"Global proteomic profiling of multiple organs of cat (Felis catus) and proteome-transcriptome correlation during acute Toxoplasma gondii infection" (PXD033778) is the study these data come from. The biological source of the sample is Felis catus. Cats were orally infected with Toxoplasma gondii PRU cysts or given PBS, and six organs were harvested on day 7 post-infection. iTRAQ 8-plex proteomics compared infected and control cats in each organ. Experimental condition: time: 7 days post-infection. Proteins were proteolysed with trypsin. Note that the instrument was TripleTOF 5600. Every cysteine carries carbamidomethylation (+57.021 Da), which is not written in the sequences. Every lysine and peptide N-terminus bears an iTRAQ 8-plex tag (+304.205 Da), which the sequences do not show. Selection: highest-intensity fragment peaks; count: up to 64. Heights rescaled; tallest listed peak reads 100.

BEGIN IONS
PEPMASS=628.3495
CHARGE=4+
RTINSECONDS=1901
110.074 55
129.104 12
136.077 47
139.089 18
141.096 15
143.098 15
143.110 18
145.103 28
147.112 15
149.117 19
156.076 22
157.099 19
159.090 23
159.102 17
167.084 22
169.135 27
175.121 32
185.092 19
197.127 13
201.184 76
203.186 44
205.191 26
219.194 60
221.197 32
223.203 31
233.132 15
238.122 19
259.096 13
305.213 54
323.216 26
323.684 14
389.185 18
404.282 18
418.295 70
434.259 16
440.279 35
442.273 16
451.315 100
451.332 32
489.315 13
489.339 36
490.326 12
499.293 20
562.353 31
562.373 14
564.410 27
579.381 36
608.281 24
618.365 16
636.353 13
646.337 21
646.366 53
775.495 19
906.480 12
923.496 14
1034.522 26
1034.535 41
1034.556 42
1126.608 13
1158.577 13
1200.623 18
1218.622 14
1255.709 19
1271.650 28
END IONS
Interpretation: HGFPYQPSALAFDPVQK
Certainty: 0.99
Modified residues: only the fixed ones | Molecular formula: C104[13C]14H176N28[15N]2O30 | Calculated mass: 2509.3579 Da | Explained intensity: 34% | Bonds covered: 9 of 16 | Protein: V-SNARE coiled-coil homology domain-containing protein (STXBP5, A0ABI7WZ80) | Measured neutral mass: 2509.369 Da
Annotation: 110.07 -> imm. H | 136.08 -> imm. Y | 305.21 -> intact tag | 323.68 -> b(3)++ | 389.19 -> PYQ internal | 442.27 -> b(1) | 451.32 -> y(1) | 499.29 -> b(2) | 562.35 -> y(2)-NH3 | 579.38 -> y(2) | 618.37 -> a(3) | 646.37 -> b(3) | 775.50 -> y(4) | 906.48 -> b(5) | 1034.54 -> b(6) | 1200.62 -> b(8)-H2O | 1218.62 -> b(8) | 1271.65 -> b(9)-H2O